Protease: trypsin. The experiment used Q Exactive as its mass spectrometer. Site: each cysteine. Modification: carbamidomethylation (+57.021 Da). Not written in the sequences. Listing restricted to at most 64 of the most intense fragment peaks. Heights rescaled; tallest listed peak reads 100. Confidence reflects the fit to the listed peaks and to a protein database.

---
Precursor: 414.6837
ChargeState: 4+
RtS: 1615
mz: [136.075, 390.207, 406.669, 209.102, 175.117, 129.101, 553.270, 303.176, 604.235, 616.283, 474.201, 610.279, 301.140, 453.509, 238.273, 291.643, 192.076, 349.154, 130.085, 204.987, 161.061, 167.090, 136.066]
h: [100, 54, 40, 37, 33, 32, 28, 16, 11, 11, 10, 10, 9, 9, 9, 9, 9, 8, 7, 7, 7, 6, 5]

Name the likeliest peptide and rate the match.
AHYTHSDYQYSQR
How sure: 99%
Other candidates: -

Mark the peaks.
136.075 (imm(Y)), 175.117 (y1), 209.102 (b2), 303.176 (y2), 349.154 (b6(2+)), 390.207 (y3), 406.669 (b7(2+)), 553.270 (y4)

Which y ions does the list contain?
y1, y2, y3 and y4.